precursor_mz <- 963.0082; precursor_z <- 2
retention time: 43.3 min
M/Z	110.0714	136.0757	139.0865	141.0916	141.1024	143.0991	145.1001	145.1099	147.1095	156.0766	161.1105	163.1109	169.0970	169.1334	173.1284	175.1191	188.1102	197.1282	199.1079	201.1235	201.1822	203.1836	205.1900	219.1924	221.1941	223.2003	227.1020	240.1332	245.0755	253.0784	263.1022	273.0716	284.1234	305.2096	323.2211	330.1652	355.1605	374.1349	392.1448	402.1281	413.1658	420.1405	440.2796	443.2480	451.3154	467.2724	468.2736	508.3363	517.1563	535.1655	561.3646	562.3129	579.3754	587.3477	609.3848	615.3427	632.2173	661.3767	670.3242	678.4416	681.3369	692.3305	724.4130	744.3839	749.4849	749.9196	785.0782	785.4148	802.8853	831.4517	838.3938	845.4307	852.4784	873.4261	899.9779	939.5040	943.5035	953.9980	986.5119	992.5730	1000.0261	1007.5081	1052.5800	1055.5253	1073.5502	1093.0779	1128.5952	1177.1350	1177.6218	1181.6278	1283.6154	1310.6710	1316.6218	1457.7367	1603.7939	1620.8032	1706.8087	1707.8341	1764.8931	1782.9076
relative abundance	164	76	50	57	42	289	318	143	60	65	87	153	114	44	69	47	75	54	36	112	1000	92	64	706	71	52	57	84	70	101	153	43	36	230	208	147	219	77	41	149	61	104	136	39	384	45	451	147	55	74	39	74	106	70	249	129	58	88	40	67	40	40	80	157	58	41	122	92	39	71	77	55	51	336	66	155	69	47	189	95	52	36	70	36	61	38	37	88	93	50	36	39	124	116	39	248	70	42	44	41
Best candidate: (+304.21)-YFEEISQDTGK(+304.21) (99%)
Mods: an iTRAQ 8-plex tag on the N-terminus and an iTRAQ 8-plex tag on K11; Mass error: -1.1 ppm; Explained intensity: 32%; Bond coverage: 10 of 10; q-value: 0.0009; Protein: Eukaryotic peptide chain release factor subunit 1 (C7M84_018031, A0A3R7MKF3); Species: Penaeus vannamei; Neutral mass: 1924.002 Da; Stretches of unproven order: none
Peak annotations:
136.0757,imm Y
305.2096,tag ion
330.1652,internal EIS
440.2796,a1
451.3154,y1
468.2736,b1
508.3363,y2
587.3477,a2
609.3848,y3
615.3427,b2
724.4130,y4
744.3839,b3
845.4307,a4
852.4784,y5
873.4261,b4
939.5040,y6
953.9980,prec-H2O²⁺
986.5119,b5
1052.5800,y7
1055.5253,b6-H2O
1073.5502,b6
1181.6278,y8
1310.6710,y9
1316.6218,b8
1457.7367,y10

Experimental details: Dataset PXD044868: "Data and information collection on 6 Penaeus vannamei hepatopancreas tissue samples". Source species: Penaeus vannamei. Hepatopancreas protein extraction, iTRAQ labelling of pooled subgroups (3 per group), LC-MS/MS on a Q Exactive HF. Digest: trypsin. What were the spectra measured on? Q Exactive HF.